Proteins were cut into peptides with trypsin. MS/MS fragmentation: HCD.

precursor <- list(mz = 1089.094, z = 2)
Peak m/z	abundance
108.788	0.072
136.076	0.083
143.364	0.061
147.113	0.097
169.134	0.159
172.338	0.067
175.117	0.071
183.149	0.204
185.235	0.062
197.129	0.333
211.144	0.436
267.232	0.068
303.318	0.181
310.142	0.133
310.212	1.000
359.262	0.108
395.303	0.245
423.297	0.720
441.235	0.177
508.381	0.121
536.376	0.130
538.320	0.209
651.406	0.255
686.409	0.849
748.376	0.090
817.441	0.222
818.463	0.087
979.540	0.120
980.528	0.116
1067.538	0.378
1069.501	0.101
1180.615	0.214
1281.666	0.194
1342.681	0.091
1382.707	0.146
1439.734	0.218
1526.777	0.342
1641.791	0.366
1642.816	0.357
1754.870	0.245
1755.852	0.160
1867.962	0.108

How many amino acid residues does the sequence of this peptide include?
Residue count: 20.

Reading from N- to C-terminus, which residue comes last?
It is lysine (K).

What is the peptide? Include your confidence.
1. IPVLLDSGTTISYMPTELVK (prob. 99%)

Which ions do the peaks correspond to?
[(136.076, "immonium Y"), (147.113, "y1"), (169.134, "int PV-CO"), (183.149, "a2"), (197.129, "int PV"), (211.144, "b2"), (310.212, "b3"), (359.262, "y3"), (423.297, "b4"), (441.235, "int PTEL"), (508.381, "a5"), (536.376, "b5"), (538.320, "int PVLLD"), (651.406, "b6"), (686.409, "y6"), (817.441, "y7"), (979.540, "b10-H2O"), (980.528, "y8"), (1067.538, "y9"), (1180.615, "y10"), (1281.666, "y11"), (1382.707, "y12"), (1439.734, "y13"), (1526.777, "y14"), (1641.791, "y15"), (1754.870, "y16"), (1867.962, "y17")]

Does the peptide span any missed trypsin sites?
None present.

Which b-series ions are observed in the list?
b2, b3, b4, b5 and b6.